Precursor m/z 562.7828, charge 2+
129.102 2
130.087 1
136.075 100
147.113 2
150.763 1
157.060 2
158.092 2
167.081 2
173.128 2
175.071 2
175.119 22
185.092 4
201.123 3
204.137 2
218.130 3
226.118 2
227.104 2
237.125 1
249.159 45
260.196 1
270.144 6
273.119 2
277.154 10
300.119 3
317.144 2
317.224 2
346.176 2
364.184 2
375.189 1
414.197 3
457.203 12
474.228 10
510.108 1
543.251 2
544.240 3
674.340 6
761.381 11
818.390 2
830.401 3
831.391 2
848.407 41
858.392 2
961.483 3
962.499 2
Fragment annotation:
* 175.119 = y1 +R
* 474.228 = y4 +PSD
* 674.340 = y6 +LS
* 761.381 = y7 +S
* 848.407 = y8 +S
* 961.483 = y9 +L
* 277.154 = b2 +YL
* 364.184 = b3 +S
* 158.092 = y1-NH3
* 273.119 = y2-NH3
* 457.203 = y4-NH3
* 543.251 = y5-H2O
* 544.240 = y5-NH3
* 830.401 = y8-H2O
* 831.391 = y8-NH3
* 346.176 = b3-H2O
* 249.159 = a2
* 157.060 = int SS-H2O
* 167.081 = int SP-H2O
* 173.128 = int LS-CO
* 175.071 = int SS
* 185.092 = int SP
* 201.123 = int LS
* 300.119 = int PSD
* 136.075 = imm(Y)
Proposed peptides:
1. YLSSLSPSDR (prob. 99%)
PTMs: none
Theoretical neutral mass: 1123.5510 Da
Intensity explained: 88%
Bond coverage: 6 of 9
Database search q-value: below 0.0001
Protein: Long-chain fatty acid transport protein (fadL, B4EZH7)
Residues: 210-219
Species: Proteus mirabilis
Measured neutral mass: 1123.551 Da

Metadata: The study's record names Candida albicans and Proteus mirabilis HI4320. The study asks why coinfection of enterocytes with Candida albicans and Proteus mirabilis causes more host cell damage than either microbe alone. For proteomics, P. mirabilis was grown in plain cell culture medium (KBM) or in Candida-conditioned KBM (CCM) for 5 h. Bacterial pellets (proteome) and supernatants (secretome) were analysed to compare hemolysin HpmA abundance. Recorded for this sample: strain: HI4320; medium: KBM cell culture medium; treatment: none (unconditioned medium); time: 5 h. Digestion was done with trypsin. The measurements were made on Q Exactive HF.